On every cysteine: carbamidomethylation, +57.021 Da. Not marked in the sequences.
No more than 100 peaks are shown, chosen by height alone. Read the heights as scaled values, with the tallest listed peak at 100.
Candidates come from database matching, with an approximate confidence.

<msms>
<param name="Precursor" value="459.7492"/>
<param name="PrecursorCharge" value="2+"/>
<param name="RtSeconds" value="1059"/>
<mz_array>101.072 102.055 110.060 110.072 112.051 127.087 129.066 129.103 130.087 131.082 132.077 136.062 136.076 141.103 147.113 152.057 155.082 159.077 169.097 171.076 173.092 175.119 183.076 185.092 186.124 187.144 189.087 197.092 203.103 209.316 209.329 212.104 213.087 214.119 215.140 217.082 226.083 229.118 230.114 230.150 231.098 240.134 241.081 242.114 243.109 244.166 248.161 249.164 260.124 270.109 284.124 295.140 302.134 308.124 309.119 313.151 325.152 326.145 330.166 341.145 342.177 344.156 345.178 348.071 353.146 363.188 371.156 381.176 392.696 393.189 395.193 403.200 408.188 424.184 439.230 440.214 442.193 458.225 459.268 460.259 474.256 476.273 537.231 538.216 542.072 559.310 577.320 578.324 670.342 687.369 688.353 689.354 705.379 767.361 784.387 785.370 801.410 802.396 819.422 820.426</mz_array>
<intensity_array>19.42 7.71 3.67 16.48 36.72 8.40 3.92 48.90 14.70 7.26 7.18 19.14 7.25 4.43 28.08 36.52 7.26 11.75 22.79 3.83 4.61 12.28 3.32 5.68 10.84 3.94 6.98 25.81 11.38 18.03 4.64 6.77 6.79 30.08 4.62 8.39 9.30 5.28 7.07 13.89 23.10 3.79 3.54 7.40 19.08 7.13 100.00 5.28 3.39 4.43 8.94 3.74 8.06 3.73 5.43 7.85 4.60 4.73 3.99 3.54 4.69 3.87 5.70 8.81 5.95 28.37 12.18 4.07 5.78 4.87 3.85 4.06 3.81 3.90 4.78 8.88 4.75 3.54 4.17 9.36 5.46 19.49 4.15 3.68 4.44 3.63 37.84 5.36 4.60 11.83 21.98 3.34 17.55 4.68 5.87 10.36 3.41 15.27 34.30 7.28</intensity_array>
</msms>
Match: VNQTLDTK (secure, 99%)
PTMs: none; Formula: C38H67N11O15; Monoisotopic mass: 917.4818 Da; Precursor error: +2.2 ppm; Intensity explained: 49%; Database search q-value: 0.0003; Measured neutral mass: 917.484 Da; Order not shown by the fragments: none
Ion assignments: y2 248.161; y1-H2O 129.103; y5 577.320; y7 819.422; b2 214.119; y3 363.188; y1 147.113; b2-NH3 197.092; y6-NH3 688.353; y4 476.273; Q immonium 101.072; y6 705.379; y7-NH3 802.396; y1-NH3 130.087; y2-H2O 230.150; y6-H2O 687.369; a2 186.124; y7 isotope 820.426; y3-H2O 345.178; y5 isotope 578.324; y2 isotope 249.164; int. NQT-H2O 326.145; b3 342.177; b3-NH3 325.152; int. TLD 330.166; int. NQT 344.156; y5-H2O 559.310; int. QTLD 458.225; y7-H2O 801.410; y6-NH3 isotope 689.354

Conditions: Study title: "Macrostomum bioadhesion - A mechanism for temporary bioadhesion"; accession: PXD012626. Taxon: Macrostomum lignano. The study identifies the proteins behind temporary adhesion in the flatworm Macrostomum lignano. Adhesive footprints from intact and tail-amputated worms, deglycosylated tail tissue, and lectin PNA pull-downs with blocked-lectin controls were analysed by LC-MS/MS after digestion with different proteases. enzyme=trypsin. Peptides were fragmented with HCD and the spectra were recorded on Q Exactive.